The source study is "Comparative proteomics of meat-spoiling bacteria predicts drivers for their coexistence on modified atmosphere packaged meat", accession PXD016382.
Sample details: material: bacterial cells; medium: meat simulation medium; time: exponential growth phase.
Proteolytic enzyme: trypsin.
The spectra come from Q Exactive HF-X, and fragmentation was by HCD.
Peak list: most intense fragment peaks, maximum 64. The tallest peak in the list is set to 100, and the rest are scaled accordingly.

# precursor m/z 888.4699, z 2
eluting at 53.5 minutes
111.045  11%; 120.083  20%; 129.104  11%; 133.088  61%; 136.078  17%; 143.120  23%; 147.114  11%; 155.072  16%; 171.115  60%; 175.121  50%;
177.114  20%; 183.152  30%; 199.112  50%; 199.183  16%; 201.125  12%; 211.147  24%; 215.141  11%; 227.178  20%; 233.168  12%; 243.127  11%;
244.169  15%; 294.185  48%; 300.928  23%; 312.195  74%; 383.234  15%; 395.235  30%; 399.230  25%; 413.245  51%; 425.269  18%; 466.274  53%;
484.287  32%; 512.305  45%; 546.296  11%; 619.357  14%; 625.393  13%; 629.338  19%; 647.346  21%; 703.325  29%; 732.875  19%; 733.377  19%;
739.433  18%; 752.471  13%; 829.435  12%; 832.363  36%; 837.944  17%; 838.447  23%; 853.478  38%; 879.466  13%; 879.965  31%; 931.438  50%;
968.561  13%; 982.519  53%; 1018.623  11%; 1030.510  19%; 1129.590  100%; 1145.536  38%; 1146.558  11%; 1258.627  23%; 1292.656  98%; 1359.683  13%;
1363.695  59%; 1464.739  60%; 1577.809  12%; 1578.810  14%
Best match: TPITAYFENNLSLHR
ID confidence: 0.99
Theoretical neutral mass: 1774.9002 Da | Precursor error: +14.1 ppm | Intensity explained: 65% | Cleavages seen: 13 of 14 | Protein's organism: Leuconostoc gasicomitatum | Precursor neutral mass: 1774.925 Da | Stretches of unproven order: L13-H14
Identified fragments: 1129.590 -> y9, 1292.656 -> y10, 312.195 -> b3, 171.115 -> a2, 1363.695 -> y11, 466.274 -> b5-H2O, 982.519 -> y8, 413.245 -> b4, 175.121 -> y1, 199.112 -> b2, 294.185 -> b3-H2O, 512.305 -> y4, 853.478 -> y7, 484.287 -> b5, 183.152 -> internal-PI-CO, 395.235 -> b4-H2O, 211.147 -> internal-PI, 838.447 -> y14²⁺+i, 647.346 -> b6, 120.083 -> F immonium, 733.377 -> y12²⁺+i, 732.875 -> y12²⁺, 629.338 -> b6-H2O, 739.433 -> y6, 425.269 -> y3, 837.944 -> y14²⁺, 136.078 -> Y immonium, 383.234 -> internal-PITA, 619.357 -> a6, 879.466 -> parent-H2O²⁺, 625.393 -> y5, 829.435 -> y14-NH3²⁺, 201.125 -> internal-LS, 546.296 -> internal-PITAY, 215.141 -> internal-IT